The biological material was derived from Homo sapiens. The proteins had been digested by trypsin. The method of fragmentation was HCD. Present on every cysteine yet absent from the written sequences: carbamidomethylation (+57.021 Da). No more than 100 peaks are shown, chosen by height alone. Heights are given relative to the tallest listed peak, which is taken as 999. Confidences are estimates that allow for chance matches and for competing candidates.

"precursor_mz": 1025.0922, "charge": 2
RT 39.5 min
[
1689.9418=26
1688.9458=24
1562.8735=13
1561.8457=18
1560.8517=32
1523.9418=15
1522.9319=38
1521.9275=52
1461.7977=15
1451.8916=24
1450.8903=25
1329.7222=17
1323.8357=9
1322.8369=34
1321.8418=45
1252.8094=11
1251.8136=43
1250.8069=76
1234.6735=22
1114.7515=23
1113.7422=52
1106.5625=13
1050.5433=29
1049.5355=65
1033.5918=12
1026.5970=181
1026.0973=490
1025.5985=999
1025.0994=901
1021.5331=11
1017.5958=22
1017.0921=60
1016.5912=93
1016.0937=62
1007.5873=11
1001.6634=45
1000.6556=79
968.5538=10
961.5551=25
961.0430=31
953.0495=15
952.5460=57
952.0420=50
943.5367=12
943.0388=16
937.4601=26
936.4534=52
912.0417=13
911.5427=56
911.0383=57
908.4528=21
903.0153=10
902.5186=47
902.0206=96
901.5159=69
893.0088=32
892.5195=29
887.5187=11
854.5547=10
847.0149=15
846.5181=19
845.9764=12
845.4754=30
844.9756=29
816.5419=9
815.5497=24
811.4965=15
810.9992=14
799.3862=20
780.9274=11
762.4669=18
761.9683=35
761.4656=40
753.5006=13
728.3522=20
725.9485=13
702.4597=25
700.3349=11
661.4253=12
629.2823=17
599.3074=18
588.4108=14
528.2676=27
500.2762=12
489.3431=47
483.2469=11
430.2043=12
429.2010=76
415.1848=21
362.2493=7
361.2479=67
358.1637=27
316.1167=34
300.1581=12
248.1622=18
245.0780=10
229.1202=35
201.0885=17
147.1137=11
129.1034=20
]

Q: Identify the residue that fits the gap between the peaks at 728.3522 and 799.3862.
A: The match is alanine (A): gap 71.0340, residue mass 71.0371.

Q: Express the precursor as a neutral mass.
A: 2048.170 Da. Working: subtract the proton mass 1.00728 from the m/z, then multiply by 2.

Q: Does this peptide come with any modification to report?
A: The answer is no.

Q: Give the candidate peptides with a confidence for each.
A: LDEAVAEAHLGKLNVKLTK (99%)

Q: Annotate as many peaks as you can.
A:
129.1034 y1-H2O
147.1137 y1
201.0885 EA internal
229.1202 b2
245.0780 DE internal
248.1622 y2
300.1581 EAV internal
316.1167 DEA internal
358.1637 b3
361.2479 y3
362.2493 y3 M+1
415.1848 DEAV internal
429.2010 b4
430.2043 b4 M+1
489.3431 y4
500.2762 a5
528.2676 b5
588.4108 y5
599.3074 b6
661.4253 y12^2
702.4597 y6
725.9485 y13^2
728.3522 b7
761.4656 y14^2
761.9683 y14^2 M+1
762.4669 y14^2 M+2
780.9274 b15^2
799.3862 b8
810.9992 y15^2
811.4965 y15^2 M+1
815.5497 y7
844.9756 b16^2
845.4754 b16^2 M+1
845.9764 b16^2 M+2
846.5181 y16^2
847.0149 y16^2 M+1
892.5195 b17-H2O^2
893.0088 b17-NH3^2
901.5159 b17^2
902.0206 b17^2 M+1
902.5186 b17^2 M+2
903.0153 b17^2 M+3
908.4528 a9
911.0383 y17^2
911.5427 y17^2 M+1
912.0417 y17^2 M+2
936.4534 b9
937.4601 b9 M+1
943.0388 b18-H2O^2
943.5367 b18-H2O^2 M+1
952.0420 b18^2
952.5460 b18^2 M+1
953.0495 b18^2 M+2
968.5538 y18^2
1000.6556 y9
1001.6634 y9 M+1
1016.0937 prec-H2O^2
1016.5912 prec-NH3^2
1017.0921 prec-NH3^2 M+1
1017.5958 prec-NH3^2 M+2
1021.5331 a10
1025.0994 prec^2
1025.5985 prec^2 M+1
1026.0973 prec^2 M+2
1026.5970 prec^2 M+3
1049.5355 b10
1050.5433 b10 M+1
1106.5625 b11
1113.7422 y10
1114.7515 y10 M+1
1250.8069 y11
1251.8136 y11 M+1
1252.8094 y11 M+2
1321.8418 y12
1322.8369 y12 M+1
1323.8357 y12 M+2
1329.7222 b13-H2O
1450.8903 y13
1451.8916 y13 M+1
1521.9275 y14
1522.9319 y14 M+1
1523.9418 y14 M+2
1560.8517 b15
1561.8457 b15 M+1
1688.9458 b16
1689.9418 b16 M+1

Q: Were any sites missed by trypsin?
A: Number missed: 2, directly after K12 and K16.

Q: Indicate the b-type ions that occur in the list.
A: b2, b3, b4, b5, b6, b7, b8, b9, b10, b11, b15, b16, b17 and b18.

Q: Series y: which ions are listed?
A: y1, y2, y3, y4, y5, y6, y7, y9, y10, y11, y12, y13, y14, y15, y16, y17 and y18.

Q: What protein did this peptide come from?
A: Adenosylhomocysteinase (AHCY, P23526), residues 390 to 408.